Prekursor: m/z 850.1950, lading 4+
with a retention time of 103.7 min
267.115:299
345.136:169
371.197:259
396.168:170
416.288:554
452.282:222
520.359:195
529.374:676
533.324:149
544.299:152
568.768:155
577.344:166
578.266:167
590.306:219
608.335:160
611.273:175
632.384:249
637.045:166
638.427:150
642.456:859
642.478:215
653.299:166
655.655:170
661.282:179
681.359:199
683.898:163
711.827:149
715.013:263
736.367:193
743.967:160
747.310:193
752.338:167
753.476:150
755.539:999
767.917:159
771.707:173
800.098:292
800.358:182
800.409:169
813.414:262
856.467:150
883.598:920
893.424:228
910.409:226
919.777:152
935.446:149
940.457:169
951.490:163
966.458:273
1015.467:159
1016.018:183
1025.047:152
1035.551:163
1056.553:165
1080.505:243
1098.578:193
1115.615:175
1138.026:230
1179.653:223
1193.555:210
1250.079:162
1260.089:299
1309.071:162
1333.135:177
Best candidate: YMTISGFQIEETIDRETSGNLEQLLLAVVK (probable, 90%)
Mods: none | Chemical formula: C150H245N37O50S | Calculated mass: 3396.7487 Da | Precursor mass error: +0.7 ppm | Protein's organism: Homo sapiens | Observed mass: 3396.751 Da
Assignments:
267.115:299 a2
345.136:169 ?
371.197:259 ?
396.168:170 ?
416.288:554 y4
452.282:222 ?
520.359:195 ?
529.374:676 y5
533.324:149 ?
544.299:152 ?
568.768:155 ?
577.344:166 ?
578.266:167 b5-H2O
590.306:219 ?
608.335:160 ?
611.273:175 ?
632.384:249 ?
637.045:166 ?
638.427:150 ?
642.456:859 y6
642.478:215 ?
653.299:166 b6
655.655:170 ?
661.282:179 ?
681.359:199 ?
683.898:163 y13-NH3(2+)
711.827:149 ?
715.013:263 ?
736.367:193 ?
743.967:160 ?
747.310:193 ?
752.338:167 ?
753.476:150 ?
755.539:999 y7
767.917:159 ?
771.707:173 ?
800.098:292 ?
800.358:182 b7
800.409:169 ?
813.414:262 ?
856.467:150 ?
883.598:920 y8
893.424:228 ?
910.409:226 b8-H2O
919.777:152 ?
935.446:149 ?
940.457:169 ?
951.490:163 ?
966.458:273 ?
1015.467:159 ?
1016.018:183 ?
1025.047:152 ?
1035.551:163 ?
1056.553:165 ?
1080.505:243 ?
1098.578:193 ?
1115.615:175 ?
1138.026:230 ?
1179.653:223 ?
1193.555:210 b21(2+)
1250.079:162 ?
1260.089:299 ?
1309.071:162 ?
1333.135:177 ?

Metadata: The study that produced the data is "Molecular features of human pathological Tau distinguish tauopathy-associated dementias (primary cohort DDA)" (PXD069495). The biological material was derived from Homo sapiens. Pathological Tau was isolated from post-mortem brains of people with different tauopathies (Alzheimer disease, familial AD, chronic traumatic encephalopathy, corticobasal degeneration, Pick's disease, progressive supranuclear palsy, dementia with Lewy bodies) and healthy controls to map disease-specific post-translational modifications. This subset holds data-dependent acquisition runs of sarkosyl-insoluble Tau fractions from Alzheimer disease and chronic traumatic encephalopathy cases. Recorded for this sample: material: cerebral cortex; clinical group: Alzheimer disease; extract: sarkosyl-insoluble fraction. Digestion enzyme: trypsin. Mass spectrometer: timsTOF Pro.